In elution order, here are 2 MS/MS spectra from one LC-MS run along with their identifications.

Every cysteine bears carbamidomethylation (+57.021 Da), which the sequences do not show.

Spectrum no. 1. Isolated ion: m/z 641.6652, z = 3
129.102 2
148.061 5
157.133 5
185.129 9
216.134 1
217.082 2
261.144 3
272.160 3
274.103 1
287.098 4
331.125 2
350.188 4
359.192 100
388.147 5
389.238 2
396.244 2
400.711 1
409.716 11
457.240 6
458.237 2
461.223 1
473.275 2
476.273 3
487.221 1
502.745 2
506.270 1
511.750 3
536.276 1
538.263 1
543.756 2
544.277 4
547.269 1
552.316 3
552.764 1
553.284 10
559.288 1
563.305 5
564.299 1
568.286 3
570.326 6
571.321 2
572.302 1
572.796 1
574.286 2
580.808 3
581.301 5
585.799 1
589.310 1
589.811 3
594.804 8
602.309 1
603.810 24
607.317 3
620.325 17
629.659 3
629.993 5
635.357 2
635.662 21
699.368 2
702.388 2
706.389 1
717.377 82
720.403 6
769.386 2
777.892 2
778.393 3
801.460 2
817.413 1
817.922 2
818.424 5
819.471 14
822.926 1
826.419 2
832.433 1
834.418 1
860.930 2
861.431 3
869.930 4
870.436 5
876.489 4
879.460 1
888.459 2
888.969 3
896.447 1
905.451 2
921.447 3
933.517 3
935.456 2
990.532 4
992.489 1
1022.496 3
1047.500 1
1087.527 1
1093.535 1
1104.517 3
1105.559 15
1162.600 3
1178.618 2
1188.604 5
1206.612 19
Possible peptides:
1) LASPHTLVGGGDTPGSSKLE [99%]
Fragment assignments:
y1 148.061
a2 157.133
b2 185.129
int. SK 216.134
int. DT 217.082
y2 261.144
b3 272.160
int. GDT 274.103
int. GGGD 287.098
int. GGDT 331.125
y7-H2O++ 350.188
y7++ 359.192
y3 389.238
y8-H2O++ 400.711
y8++ 409.716
int. PGSSK 457.240
y4 476.273
y10-NH3++ 487.221
b5 506.270
y12-H2O++ 543.756
b12-H2O++ 544.277
y12++ 552.764
b12++ 553.284
y5 563.305
int. PGSSKL 570.326
b6-H2O 589.310
b13-H2O++ 594.804
y6-H2O 602.309
b13++ 603.810
b6 607.317
y6 620.325
prec-H2O+++ 635.662
y7-H2O 699.368
b7-H2O 702.388
y7 717.377
b7 720.403
y16-NH3++ 769.386
y16++ 777.892
y16++ isotope 778.393
b8-H2O 801.460
y17-H2O++ 817.413
y17-H2O++ isotope 817.922
y8 818.424
b8 819.471
b18-H2O++ 822.926
y17++ 826.419
y18-H2O++ 860.930
y18-H2O++ isotope 861.431
y18++ 869.930
y18++ isotope 870.436
b9 876.489
b19-H2O++ 879.460
b19++ 888.459
b19++ isotope 888.969
y19-H2O++ 896.447
y19++ 905.451
b10 933.517
b11 990.532
y11 1047.500
y12 1104.517
b12 1105.559
a13 1178.618
b13-H2O 1188.604
b13 1206.612

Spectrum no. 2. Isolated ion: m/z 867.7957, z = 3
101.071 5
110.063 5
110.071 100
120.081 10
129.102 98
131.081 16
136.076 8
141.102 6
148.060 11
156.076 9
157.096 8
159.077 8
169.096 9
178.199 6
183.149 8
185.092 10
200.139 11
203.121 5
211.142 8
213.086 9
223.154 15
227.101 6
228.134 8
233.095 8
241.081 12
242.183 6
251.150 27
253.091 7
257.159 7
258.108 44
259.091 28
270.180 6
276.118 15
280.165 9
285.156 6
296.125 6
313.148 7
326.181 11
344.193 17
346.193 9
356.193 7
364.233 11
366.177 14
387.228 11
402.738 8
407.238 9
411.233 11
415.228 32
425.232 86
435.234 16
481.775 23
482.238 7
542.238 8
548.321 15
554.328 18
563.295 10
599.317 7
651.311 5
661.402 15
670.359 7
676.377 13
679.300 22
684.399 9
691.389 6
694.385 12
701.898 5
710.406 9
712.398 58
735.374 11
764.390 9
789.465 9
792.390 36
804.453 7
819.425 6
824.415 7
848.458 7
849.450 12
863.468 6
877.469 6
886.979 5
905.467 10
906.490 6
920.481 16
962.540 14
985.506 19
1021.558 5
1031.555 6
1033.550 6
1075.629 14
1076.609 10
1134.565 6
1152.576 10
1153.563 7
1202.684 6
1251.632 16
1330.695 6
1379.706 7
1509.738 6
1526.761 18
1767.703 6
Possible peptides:
1) SAKGAPSIHLLPDTLDHLKTMVQE [99%]
Fragment assignments:
immonium Q 101.071
immonium H 110.071
a2 131.081
int. AP-CO 141.102
y1 148.060
int. PS-CO 157.096
b2 159.077
int. AP 169.096
int. LP-CO 183.149
int. PS 185.092
int. AK 200.139
int. LP 211.142
int. PD 213.086
int. IH-CO 223.154
int. VQ 228.134
int. TM 233.095
int. IH 251.150
int. DH 253.091
int. AKG 257.159
y2-H2O 258.108
y2-NH3 259.091
y2 276.118
int. GAPS 313.148
b4-H2O 326.181
b4 344.193
int. IHL 364.233
int. LDH 366.177
b5 415.228
b9++ 425.232
int. PSIH 435.234
b10++ 481.775
int. PSIHL 548.321
b7 599.317
int. PSIHLL 661.402
int. PDTLDH 679.300
a8 684.399
b8-H2O 694.385
b8 712.398
y6 735.374
y7 848.458
b9 849.450
b17++ 877.469
b10 962.540
y8 985.506
b11 1075.629
y13-NH3 1509.738
y13 1526.761

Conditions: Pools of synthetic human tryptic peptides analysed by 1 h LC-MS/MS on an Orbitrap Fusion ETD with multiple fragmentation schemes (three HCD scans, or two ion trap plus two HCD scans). Sample conditions: run type: standard. Fragmentation method: HCD. Origin: chemical peptide synthesis.